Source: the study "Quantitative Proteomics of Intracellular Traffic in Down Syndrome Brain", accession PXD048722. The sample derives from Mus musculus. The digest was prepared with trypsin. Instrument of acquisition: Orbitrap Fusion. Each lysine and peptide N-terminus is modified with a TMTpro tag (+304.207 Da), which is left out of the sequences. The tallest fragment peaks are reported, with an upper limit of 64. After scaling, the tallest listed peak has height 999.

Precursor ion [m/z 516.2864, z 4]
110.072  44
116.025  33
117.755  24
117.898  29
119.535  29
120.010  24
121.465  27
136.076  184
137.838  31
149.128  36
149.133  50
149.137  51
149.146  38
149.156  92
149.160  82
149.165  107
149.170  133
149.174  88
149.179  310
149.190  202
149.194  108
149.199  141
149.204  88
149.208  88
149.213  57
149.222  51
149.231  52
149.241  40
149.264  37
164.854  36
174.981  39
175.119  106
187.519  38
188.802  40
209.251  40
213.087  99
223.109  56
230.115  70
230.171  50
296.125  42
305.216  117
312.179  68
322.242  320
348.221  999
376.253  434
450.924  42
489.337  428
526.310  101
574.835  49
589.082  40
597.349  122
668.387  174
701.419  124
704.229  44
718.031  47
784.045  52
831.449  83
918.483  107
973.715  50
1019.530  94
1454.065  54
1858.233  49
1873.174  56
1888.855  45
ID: ALPDTQITSYAATLHR [0.99]
Chemical formula: C85[13C]7H149N23[15N]2O28
Theoretical neutral mass: 2061.1179 Da
Precursor mass error: -0.7 ppm
Explained intensity: 33%
Cleavages seen: 11 of 15
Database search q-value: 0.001
Protein: Hyccin 2 (Hycc2, Q8C729)
Location: 18-33
Protein's organism: Mus musculus
Precursor neutral mass: 2061.116 Da
Residues the ladder does not order: P3-D4, T5-I7, T13-L14
Marked peaks: 110.072: H immonium | 136.076: Y immonium | 175.119: y1 | 305.216: whole tag | 312.179: y2 | 376.253: b1 | 489.337: b2 | 526.310: y4 | 597.349: y5 | 668.387: y6 | 701.419: b4 | 831.449: y7 | 918.483: y8 | 1019.530: y9